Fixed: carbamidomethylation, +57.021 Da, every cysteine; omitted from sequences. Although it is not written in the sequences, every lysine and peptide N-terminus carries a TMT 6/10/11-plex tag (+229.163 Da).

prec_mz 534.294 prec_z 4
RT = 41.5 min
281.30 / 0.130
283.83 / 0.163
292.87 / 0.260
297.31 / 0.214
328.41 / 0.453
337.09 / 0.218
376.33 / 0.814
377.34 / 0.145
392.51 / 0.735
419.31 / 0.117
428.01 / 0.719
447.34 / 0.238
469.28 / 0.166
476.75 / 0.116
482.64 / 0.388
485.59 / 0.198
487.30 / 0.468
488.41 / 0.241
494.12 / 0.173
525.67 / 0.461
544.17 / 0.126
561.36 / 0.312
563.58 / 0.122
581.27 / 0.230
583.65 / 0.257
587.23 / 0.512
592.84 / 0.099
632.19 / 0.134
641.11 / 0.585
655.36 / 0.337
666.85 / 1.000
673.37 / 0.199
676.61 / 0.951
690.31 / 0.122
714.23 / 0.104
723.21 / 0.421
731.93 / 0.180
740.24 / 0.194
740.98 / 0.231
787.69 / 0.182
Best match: GLSPAQADSQFLENAK
P(correct): 0.99
Modified residues: only the fixed ones | Molecular formula: C88[13C]8H154N22[15N]2O30 | Explained intensity: 44% | Backbone bonds with an ion: 10 of 15 | Protein: Band 4.1-like protein 2 (EPB41L2, O43491) | Protein positions: 384-399 | Organism: Homo sapiens | Precursor neutral mass: 2133.147 Da | Residues whose order the peaks leave open: G1-S3, P4-A5, S9-Q10, F11-L12
Fragment annotation:
281.30,y3(2+)
376.33,y1
377.34,y1 isotope
447.34,y2
469.28,b3-18
485.59,b8(2+)
487.30,b3
561.36,y3
592.84,b10(2+)
641.11,y9(2+)
655.36,b5
673.37,y4-17
676.61,y10(2+)
690.31,y4
723.21,b12(2+)
740.24,y11(2+)
787.69,b13(2+)

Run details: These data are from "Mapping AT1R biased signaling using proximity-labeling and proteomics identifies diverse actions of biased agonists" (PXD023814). Species: Homo sapiens. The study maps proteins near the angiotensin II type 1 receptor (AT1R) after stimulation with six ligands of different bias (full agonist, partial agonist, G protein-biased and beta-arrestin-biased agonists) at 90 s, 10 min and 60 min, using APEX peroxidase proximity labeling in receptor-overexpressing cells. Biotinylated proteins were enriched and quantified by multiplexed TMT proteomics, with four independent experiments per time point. Sample details: material: cells (streptavidin-enriched proximity-labeled proteins); genotype: doxycycline-inducible AT1R-APEX overexpression; extract: biotin-streptavidin enrichment; method: TMT multiplexed labeling, Orbitrap. Protein digestion was performed with trypsin. The experiment used CID for fragmentation. Fragment masses are of low resolution, good to about 0.5 m/z.